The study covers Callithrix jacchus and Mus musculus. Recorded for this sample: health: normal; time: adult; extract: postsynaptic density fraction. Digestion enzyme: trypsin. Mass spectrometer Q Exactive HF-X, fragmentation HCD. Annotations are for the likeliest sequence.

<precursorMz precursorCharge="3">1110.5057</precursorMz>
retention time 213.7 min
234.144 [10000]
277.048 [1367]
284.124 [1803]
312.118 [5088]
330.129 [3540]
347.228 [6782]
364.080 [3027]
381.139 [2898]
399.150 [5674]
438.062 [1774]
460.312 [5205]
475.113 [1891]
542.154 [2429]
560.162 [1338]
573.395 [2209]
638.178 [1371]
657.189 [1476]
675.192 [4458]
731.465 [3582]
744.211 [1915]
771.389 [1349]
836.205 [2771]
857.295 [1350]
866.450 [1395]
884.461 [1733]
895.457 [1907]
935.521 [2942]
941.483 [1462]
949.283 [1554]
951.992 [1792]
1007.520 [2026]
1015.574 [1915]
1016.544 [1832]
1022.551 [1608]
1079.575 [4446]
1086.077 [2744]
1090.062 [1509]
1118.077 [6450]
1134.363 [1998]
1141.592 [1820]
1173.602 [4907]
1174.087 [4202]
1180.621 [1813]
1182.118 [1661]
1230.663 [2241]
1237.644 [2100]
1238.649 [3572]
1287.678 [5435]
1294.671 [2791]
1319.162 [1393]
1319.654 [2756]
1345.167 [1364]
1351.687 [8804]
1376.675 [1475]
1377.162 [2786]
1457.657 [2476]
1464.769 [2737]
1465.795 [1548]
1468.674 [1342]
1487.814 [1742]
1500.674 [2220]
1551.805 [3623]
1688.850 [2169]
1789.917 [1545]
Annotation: y2 (234.14), y15 (1351.69), y3 (347.23), y23++ (1118.08), b4-H2O (399.15), y4 (460.31), b3-H2O (312.12), y24-NH3++ (1173.60), b6-H2O (675.19), y11 (1079.58), y17 (1551.81), y7 (731.47), y25++ (1238.65), b3 (330.13), int(SC(cm)D) (364.08), y9 (935.52), y14 (1294.67), b7-H2O (836.21), y26++ M+1 (1319.65), y23-CH4SO++ (1086.08), y16 (1464.77), y14-CH4SO (1230.66), y29++ (1500.67), y5 (573.40), y18 (1688.85), y13 (1237.64), y21-NH3++ (1007.52), b10-H2O (1134.36), y11-CH4SO (1015.57), y19++ (895.46), y12 (1180.62), y20++ (951.99), int(C(cm)DC(cm)) (438.06), y24++ (1182.12), y10 (1022.55), b8-H2O (949.28), y19 (1789.92), y27++ (1376.68), y26++ (1319.16), int(C(cm)D) (277.05), b5-H2O (560.16)
Best hit: EAESC(cm)DC(cm)LQGFQLTHSLGGGTGSGM(ox)GTLLISK
Reliability: very high, 99%
PTMs: carboxymethylation on C5, carboxymethylation on C7 and oxidation on M25; Molecular formula: C137H221N37O53S3; Monoisotopic mass: 3328.4898 Da; Precursor mass error: +1.7 ppm; Intensity explained: 74%; Measured neutral mass: 3328.495 Da